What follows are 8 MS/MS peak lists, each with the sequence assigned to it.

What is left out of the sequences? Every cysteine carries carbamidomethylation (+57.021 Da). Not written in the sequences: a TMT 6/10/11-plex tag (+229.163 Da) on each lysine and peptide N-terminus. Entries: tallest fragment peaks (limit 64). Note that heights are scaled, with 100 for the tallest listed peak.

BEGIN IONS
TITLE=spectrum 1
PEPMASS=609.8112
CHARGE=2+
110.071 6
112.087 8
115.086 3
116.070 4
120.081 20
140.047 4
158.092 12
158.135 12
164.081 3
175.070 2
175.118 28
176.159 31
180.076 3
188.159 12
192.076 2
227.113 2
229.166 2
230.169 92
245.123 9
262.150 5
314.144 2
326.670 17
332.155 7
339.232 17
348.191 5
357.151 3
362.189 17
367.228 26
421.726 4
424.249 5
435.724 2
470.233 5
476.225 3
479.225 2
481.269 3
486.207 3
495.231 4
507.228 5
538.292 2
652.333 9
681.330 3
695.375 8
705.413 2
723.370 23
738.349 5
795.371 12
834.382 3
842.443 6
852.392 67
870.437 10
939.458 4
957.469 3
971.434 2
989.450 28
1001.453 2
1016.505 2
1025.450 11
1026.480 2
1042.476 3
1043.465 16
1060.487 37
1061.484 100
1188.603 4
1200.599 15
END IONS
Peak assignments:
110.071	immonium H
112.087	immonium R-NH3
120.081	immonium F
158.092	y(1)-NH3+
175.070	int(SS)
175.118	y(1)+
230.169	tag ion
245.123	y(2)-NH3+
262.150	y(2)+
326.670	b(6)++
332.155	y(3)-NH3+
339.232	a(1)+
362.189	b(7)++
367.228	b(1)+
424.249	b(2)+
435.724	b(8)++
470.233	b(9)-H2O++
479.225	y(4)-NH3+
481.269	b(3)+
538.292	b(4)+
652.333	b(6)+
681.330	y(7)+
695.375	a(7)+
723.370	b(7)+
738.349	y(8)+
795.371	y(9)+
834.382	y(10)-H2O+
842.443	a(8)+
852.392	y(10)+
870.437	b(8)+
939.458	b(9)-H2O+
957.469	b(9)+
Possible identities:
- HGGGGGAFSSR, 0.99
Mass error: -2.1 ppm
Observed mass: 1217.608 Da

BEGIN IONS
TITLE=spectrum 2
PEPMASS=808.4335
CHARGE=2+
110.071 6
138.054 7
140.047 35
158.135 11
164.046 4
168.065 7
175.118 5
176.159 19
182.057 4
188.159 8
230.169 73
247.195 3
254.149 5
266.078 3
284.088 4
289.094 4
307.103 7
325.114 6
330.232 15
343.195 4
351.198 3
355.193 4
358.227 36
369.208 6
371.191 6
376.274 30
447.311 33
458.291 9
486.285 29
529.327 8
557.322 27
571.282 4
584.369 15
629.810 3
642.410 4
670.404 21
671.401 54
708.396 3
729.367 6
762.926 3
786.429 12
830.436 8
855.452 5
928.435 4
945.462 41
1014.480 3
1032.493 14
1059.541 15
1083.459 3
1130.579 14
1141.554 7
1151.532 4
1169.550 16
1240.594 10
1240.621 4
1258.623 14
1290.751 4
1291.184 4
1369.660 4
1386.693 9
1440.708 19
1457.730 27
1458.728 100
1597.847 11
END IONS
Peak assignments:
110.071	immonium H
230.169	tag ion
330.232	a(1)+
358.227	b(1)+
376.274	y(1)+
447.311	y(2)+
458.291	a(2)+
486.285	b(2)+
529.327	a(3)+
557.322	b(3)+
584.369	y(3)+
642.410	a(4)+
670.404	b(4)+
671.401	y(4)+
786.429	y(5)+
830.436	b(5)+
928.435	b(6)-NH3+
945.462	b(6)+
1014.480	b(7)-H2O+
1032.493	b(7)+
1059.541	y(7)+
1130.579	y(8)+
1141.554	a(8)+
1151.532	b(8)-H2O+
1169.550	b(8)+
1240.594	b(9)+
1240.621	y(9)-H2O+
Possible identities:
- QQALCDSHAK, 0.99
Mass error: -1.8 ppm
Observed mass: 1614.852 Da

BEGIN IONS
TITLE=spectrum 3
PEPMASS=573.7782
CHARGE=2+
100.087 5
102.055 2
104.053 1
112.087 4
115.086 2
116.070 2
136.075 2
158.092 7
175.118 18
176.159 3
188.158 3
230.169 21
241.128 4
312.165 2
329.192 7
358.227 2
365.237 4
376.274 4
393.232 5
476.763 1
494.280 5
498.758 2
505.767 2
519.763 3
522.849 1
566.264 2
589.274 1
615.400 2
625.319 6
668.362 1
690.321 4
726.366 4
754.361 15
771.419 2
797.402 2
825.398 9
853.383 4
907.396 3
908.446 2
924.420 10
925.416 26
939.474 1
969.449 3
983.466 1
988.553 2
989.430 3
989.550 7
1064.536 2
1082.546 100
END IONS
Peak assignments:
102.055	immonium E
104.053	immonium M
112.087	immonium R-NH3
136.075	immonium Y
158.092	y(1)-NH3+
175.118	y(1)+
230.169	tag ion
329.192	y(3)-CH4SO+
365.237	a(1)+
393.232	b(1)+
494.280	b(2)+
589.274	y(5)-CH4SO+
625.319	b(3)+
690.321	y(6)-CH4SO+
726.366	a(4)+
754.361	b(4)+
797.402	a(5)+
825.398	b(5)+
Possible identities:
- YTMEAM[+15.9949]R, 0.99
Mass error: +0.6 ppm
Observed mass: 1145.542 Da

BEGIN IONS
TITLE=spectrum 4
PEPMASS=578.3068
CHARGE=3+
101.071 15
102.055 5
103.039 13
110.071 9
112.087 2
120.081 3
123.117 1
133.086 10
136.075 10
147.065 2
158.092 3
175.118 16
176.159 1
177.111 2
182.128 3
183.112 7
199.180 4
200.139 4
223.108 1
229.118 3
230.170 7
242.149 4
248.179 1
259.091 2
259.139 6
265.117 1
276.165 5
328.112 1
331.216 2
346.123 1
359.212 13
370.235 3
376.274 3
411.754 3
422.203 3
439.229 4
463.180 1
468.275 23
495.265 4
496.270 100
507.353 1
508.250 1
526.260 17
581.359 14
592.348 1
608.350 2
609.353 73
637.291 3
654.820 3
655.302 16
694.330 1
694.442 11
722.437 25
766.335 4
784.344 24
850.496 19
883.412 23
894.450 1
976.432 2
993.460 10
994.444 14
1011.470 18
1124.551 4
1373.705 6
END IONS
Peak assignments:
101.071	immonium Q
102.055	immonium E
110.071	immonium H
112.087	immonium R-NH3
136.075	immonium Y
158.092	y(1)-NH3+
175.118	y(1)+
229.118	int(VE)
230.170	tag ion
242.149	int(IQ)
259.091	int(EE)
259.139	y(2)-NH3+
265.117	int(YT)
276.165	y(2)+
328.112	int(EES-H2O)
331.216	a(1)+
346.123	int(EES)
359.212	b(1)+
422.203	y(3)-NH3+
439.229	y(3)+
468.275	a(2)+
496.270	b(2)+
508.250	y(4)-H2O+
526.260	y(4)+
581.359	a(3)+
609.353	b(3)+
637.291	y(5)-H2O+
655.302	y(5)+
694.442	a(4)+
722.437	b(4)+
766.335	y(6)-H2O+
784.344	y(6)+
850.496	b(5)+
883.412	y(7)+
993.460	y(8)-H2O+
994.444	y(8)-NH3+
1011.470	y(8)+
1124.551	y(9)+
Possible identities:
- EHLIQVEESYTR, 0.99
Mass error: -0.5 ppm
Observed mass: 1731.899 Da

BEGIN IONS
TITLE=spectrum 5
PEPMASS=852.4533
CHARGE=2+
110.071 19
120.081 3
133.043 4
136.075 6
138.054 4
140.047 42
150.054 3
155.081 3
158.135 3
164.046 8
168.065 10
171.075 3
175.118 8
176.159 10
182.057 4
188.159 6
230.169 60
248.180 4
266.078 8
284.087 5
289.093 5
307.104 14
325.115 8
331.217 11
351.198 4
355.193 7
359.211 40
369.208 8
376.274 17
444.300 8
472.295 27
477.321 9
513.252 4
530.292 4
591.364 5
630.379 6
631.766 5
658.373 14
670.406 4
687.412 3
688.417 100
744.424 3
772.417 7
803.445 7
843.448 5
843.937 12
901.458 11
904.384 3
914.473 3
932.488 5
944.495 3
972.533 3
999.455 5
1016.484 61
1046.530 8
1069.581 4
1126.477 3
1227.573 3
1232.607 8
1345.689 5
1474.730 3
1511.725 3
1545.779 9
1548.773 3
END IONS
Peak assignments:
230.169	tag ion
331.217	a(1)+
359.211	b(1)+
376.274	y(1)+
444.300	a(2)+
472.295	b(2)+
477.321	y(2)+
591.364	y(3)+
630.379	a(3)+
658.373	b(3)+
670.406	y(4)-H2O+
688.417	y(4)+
744.424	a(4)+
772.417	b(4)+
803.445	y(5)+
843.448	prec-H2O++
843.937	prec-NH3++
901.458	b(5)+
914.473	y(6)-H2O+
932.488	y(6)+
999.455	b(6)-NH3+
1016.484	b(6)+
1046.530	y(7)+
1227.573	b(8)+
1232.607	y(8)+
1345.689	y(9)+
Possible identities:
- ELWNEDPNTK, 0.99
Mass error: -0.7 ppm
Observed mass: 1702.892 Da

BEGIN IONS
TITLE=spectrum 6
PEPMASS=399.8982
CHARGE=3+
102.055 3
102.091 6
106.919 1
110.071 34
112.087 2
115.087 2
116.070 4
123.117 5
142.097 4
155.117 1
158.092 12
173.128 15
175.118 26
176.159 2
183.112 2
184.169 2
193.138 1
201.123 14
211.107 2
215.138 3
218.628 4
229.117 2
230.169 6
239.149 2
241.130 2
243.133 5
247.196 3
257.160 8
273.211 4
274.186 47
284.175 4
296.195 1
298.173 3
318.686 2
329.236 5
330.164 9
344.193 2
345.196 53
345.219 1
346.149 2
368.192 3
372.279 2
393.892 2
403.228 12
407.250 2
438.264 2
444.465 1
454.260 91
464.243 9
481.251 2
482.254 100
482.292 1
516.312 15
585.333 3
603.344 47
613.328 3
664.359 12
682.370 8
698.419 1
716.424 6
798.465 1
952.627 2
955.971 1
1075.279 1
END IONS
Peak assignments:
102.055	immonium E
110.071	immonium H
112.087	immonium R-NH3
158.092	y(1)-NH3+
173.128	int(LS-CO)
175.118	y(1)+
183.112	int(LS-H2O)
201.123	int(LS)
211.107	int(EV-H2O)
215.138	int(LE-CO)
229.117	int(EV)
230.169	tag ion
243.133	int(LE)
257.160	y(2)-NH3+
274.186	y(2)+
298.173	b(3)++
330.164	int(SLE)
345.196	b(1)+
393.892	prec-H2O+++
403.228	y(3)+
454.260	a(2)+
464.243	b(2)-H2O+
482.254	b(2)+
516.312	y(4)+
585.333	y(5)-H2O+
603.344	y(5)+
664.359	b(4)-H2O+
682.370	b(4)+
698.419	y(6)-H2O+
716.424	y(6)+
Possible identities:
- DHLSLEVR, 0.99
Mass error: +1.0 ppm
Observed mass: 1196.673 Da

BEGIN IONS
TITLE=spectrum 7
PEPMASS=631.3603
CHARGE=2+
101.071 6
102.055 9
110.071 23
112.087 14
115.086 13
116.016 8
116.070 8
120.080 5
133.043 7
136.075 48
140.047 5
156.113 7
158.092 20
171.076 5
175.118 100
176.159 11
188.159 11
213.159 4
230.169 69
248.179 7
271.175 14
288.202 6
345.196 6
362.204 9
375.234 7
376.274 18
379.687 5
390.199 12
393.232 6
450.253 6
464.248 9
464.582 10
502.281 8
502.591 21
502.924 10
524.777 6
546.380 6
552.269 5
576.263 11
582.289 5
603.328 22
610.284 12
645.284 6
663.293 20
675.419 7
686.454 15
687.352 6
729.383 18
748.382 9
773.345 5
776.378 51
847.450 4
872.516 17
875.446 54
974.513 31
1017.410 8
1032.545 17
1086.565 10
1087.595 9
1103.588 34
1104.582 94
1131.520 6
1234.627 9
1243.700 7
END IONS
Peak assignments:
102.055	immonium E
112.087	immonium R-NH3
133.043	immonium C(cam)
158.092	y(1)-NH3+
175.118	y(1)+
230.169	tag ion
271.175	y(2)-NH3+
288.202	y(2)+
362.204	a(1)+
390.199	b(1)+
576.263	b(3)+
645.284	b(4)-H2O+
663.293	b(4)+
686.454	y(6)+
748.382	a(5)+
776.378	b(5)+
847.450	a(6)+
872.516	y(8)+
875.446	b(6)+
974.513	b(7)+
1087.595	b(8)+
Possible identities:
- CGESIVVLR, 0.99
Mass error: -0.2 ppm
Observed mass: 1260.706 Da

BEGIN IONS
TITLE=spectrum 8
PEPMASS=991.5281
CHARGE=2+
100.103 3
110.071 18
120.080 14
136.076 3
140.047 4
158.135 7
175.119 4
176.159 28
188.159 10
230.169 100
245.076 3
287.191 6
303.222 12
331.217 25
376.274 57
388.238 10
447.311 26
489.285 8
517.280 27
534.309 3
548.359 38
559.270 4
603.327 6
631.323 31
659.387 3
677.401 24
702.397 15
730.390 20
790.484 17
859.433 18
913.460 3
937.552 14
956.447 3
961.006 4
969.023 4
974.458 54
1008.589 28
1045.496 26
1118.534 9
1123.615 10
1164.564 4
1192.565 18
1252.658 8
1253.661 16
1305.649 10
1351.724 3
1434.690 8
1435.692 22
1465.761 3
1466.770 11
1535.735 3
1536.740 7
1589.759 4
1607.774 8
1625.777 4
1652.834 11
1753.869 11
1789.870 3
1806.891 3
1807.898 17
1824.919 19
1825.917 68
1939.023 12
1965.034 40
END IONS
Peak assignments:
120.080	immonium F
230.169	tag ion
245.076	int(ED)
303.222	a(1)+
331.217	b(1)+
376.274	y(1)+
388.238	b(2)+
447.311	y(2)+
489.285	a(3)+
517.280	b(3)+
548.359	y(3)+
603.327	a(4)+
631.323	b(4)+
659.387	y(4)-H2O+
677.401	y(4)+
702.397	a(5)+
730.390	b(5)+
790.484	y(5)+
859.433	b(6)+
937.552	y(6)+
956.447	b(7)-H2O+
974.458	b(7)+
1008.589	y(7)+
1045.496	b(8)+
1123.615	y(8)+
1164.564	a(9)+
1192.565	b(9)+
1252.658	y(9)+
1305.649	b(10)+
1351.724	y(10)+
1434.690	b(11)+
1465.761	y(11)+
1535.735	b(12)+
1589.759	b(13)-NH3+
Possible identities:
- TGENVEDAFLETAK, 0.99
Mass error: +0.3 ppm
Observed mass: 1981.042 Da

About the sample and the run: organism=Nematostella vectensis. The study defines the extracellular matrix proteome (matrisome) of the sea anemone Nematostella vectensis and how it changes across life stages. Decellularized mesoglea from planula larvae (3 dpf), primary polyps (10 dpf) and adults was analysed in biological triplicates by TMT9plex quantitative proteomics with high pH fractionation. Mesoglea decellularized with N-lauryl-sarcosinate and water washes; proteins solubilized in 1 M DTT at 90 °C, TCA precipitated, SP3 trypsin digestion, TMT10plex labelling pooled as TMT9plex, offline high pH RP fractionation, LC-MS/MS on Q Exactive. The peptides result from digestion with trypsin. The instrument was Q Exactive.